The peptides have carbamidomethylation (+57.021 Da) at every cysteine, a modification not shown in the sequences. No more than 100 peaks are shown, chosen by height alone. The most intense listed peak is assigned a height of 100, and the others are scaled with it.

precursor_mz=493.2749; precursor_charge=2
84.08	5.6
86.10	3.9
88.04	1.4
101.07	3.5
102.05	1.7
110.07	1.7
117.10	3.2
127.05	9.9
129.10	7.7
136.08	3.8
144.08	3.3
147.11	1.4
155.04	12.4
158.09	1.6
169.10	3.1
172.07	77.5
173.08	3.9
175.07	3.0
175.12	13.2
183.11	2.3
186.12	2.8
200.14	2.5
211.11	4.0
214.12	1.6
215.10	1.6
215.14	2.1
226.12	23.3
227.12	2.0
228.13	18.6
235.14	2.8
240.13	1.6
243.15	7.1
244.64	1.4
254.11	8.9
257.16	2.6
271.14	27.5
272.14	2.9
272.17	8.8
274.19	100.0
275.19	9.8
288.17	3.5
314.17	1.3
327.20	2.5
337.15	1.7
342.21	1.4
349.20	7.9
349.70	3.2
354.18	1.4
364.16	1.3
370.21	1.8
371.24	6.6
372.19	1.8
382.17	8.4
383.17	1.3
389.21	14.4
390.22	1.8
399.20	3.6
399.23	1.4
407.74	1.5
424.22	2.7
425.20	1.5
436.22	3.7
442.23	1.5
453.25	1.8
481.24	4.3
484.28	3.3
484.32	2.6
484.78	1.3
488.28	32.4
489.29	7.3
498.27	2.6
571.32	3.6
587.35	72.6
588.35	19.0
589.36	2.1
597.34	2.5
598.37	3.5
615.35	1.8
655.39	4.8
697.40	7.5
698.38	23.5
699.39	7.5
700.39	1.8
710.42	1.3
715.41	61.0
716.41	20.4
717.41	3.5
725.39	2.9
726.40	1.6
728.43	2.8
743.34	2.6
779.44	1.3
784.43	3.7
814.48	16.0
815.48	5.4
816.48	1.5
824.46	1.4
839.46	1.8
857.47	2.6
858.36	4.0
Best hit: GNVQVVDVR
Confidence: almost certain
Modifications: none
Formula: C41H72N14O14
Error: +0.0 ppm
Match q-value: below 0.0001
Order not shown by the fragments: G1-N2
Marked peaks:
* 88.04 = immonium D
* 101.07 = immonium Q
* 144.08 = a2
* 155.04 = b2-NH3
* 158.09 = y1-NH3
* 172.07 = b2
* 173.08 = b2 M+1
* 175.12 = y1
* 186.12 = NV-CO internal
* 200.14 = VQ-CO internal
* 214.12 = NV internal
* 215.10 = VD internal
* 228.13 = VQ internal
* 243.15 = a3
* 244.64 = y4++
* 254.11 = b3-NH3
* 257.16 = y2-NH3
* 271.14 = b3
* 272.14 = b3 M+1
* 274.19 = y2
* 275.19 = y2 M+1
* 314.17 = VVD internal
* 327.20 = VQV internal
* 349.20 = y6-H2O++
* 349.70 = y6-H2O++ M+1
* 372.19 = y3-NH3
* 382.17 = b4-NH3
* 383.17 = b4-NH3 M+1
* 389.21 = y3
* 390.22 = y3 M+1
* 399.20 = b4
* 399.23 = y7-NH3++
* 407.74 = y7++
* 442.23 = QVVD internal
* 481.24 = b5-NH3
* 488.28 = y4
* 489.29 = y4 M+1
* 498.27 = b5
* 587.35 = y5
* 588.35 = y5 M+1
* 589.36 = y5 M+2
* 597.34 = b6
* 697.40 = y6-H2O
* 698.38 = y6-NH3
* 699.39 = y6-NH3 M+1
* 700.39 = y6-NH3 M+2
* 715.41 = y6
* 716.41 = y6 M+1
* 717.41 = y6 M+2
* 814.48 = y7
* 815.48 = y7 M+1
* 816.48 = y7 M+2
Probably co-isolated: DSEGNIVPR/2 at m/z 493.75, with y2 272.17, y3 371.24, y4 484.32, y5 598.37, y6 655.39, y7 784.43

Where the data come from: Species of origin: Prevotella intermedia ATCC 25611 = DSM 20706. Conditions of this sample: strain: ATCC 25611. Digestion was done with trypsin. Mass spectrometer used: Orbitrap Fusion Lumos.